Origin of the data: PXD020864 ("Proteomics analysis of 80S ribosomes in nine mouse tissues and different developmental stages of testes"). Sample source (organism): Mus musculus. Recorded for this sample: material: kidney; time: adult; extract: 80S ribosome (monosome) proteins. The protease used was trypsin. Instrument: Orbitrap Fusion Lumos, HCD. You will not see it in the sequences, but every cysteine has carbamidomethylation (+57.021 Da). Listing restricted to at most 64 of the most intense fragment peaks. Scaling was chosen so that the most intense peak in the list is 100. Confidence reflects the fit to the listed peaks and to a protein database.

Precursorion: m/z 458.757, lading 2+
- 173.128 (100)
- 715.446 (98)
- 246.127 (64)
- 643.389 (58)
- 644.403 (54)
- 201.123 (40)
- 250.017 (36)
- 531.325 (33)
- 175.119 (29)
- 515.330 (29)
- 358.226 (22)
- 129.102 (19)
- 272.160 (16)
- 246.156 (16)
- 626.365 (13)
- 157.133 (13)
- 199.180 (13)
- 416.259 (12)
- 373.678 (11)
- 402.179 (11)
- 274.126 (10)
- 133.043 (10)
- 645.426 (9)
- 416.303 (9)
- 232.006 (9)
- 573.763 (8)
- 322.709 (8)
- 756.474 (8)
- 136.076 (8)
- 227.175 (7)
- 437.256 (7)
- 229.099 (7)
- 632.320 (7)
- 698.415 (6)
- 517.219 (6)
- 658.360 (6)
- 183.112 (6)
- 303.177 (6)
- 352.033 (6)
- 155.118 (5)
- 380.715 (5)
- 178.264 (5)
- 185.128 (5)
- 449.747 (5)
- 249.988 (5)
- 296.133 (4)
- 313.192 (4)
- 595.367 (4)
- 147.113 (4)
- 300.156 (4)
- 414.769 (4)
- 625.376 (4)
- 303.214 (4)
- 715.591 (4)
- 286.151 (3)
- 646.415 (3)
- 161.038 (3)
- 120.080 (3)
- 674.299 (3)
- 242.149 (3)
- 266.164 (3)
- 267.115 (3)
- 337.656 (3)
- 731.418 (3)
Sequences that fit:
* CLQVLQR | 99%
Calculated monoisotopic mass: 915.4960 Da | Share of listed intensity explained: 28% | Bond coverage: 6 of 6 | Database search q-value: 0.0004 | Protein: Thiamine pyrophosphokinase 1 (Tpk1, Q9R0M5) | Location: 104-110 | Neutral mass: 915.499 Da | Order not fixed by the main ion series: none
Matched peaks: a1 133.043, y1 175.119, a2 246.127, b2 274.126, y2-NH3 286.151, y2 303.177, b3 402.179, y3 416.259, parent-H2O++ 449.747, y4 515.330, y5-NH3 626.365, y5 643.389, y6 756.474